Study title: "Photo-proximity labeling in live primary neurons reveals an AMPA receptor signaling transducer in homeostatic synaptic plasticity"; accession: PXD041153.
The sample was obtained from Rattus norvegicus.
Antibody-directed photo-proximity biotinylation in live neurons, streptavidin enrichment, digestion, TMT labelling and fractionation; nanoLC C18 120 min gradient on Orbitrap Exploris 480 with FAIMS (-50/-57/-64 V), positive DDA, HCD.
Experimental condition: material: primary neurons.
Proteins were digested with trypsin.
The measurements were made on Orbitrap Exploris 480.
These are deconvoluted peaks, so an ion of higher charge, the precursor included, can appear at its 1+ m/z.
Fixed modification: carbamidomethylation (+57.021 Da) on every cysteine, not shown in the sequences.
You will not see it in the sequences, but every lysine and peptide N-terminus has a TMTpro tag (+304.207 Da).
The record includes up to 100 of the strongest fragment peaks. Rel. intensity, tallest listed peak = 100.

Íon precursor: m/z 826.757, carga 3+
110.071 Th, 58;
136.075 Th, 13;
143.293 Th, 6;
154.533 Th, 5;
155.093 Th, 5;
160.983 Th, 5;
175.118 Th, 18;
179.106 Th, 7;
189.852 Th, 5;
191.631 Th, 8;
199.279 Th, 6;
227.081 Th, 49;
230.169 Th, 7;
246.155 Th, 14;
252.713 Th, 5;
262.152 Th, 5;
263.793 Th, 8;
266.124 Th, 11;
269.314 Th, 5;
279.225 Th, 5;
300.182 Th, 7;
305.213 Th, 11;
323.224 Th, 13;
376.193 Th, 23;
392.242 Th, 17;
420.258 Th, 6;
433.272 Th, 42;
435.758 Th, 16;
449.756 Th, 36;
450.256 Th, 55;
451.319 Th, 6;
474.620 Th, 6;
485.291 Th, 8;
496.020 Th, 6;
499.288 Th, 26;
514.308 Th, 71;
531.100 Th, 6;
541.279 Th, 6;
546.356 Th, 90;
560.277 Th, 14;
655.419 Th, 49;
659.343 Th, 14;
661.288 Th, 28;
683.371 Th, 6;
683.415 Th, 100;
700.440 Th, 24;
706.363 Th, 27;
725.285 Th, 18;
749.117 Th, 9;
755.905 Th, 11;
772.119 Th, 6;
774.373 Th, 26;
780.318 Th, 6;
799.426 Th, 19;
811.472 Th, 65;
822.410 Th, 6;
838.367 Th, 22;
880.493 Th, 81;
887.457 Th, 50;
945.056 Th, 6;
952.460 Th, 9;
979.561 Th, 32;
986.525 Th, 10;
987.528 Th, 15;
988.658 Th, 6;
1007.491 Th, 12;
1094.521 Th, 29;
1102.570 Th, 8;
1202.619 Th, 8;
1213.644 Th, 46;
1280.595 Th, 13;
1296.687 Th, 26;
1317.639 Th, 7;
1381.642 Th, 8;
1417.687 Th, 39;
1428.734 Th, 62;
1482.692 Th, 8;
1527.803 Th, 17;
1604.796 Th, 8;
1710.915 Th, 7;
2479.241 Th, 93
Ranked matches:
1. QIHQSVTDTNVILSM[+15.9949]DNSR (confidence 99%)
Chemical formula: C96[13C]7H173N29[15N]2O37S
Calculated mass: 2477.2505 Da
Bond coverage: 14 of 18
Protein match: Keratin, type II cytoskeletal 2 epidermal (KRT2, P35908)
Protein positions: 323-341
Termini: one end was not made by the enzyme
Peak assignments: 175.118 [y1] | 262.152 [y2] | 376.193 [y3] | 725.285 [y6] | 838.367 [y7] | 433.272 [b1] | 546.356 [b2] | 683.415 [b3] | 811.472 [b4] | 449.756 [b5²⁺] | 499.288 [b6²⁺] | 1213.644 [b8] | 1428.734 [b10] | 1527.803 [b11] | 661.288 [y6-CH4SO] | 774.373 [y7-CH4SO] | 887.457 [y8-CH4SO] | 986.525 [y9-CH4SO] | 1417.687 [y13-CH4SO] | 880.493 [b5-H2O] | 979.561 [b6-H2O] | 1296.687 [b9-H2O] | 706.363 [b10-NH3²⁺] | 655.419 [a3] | 266.124 [internal HQ] | 110.071 [Imm-H] | 305.213 [intact tag]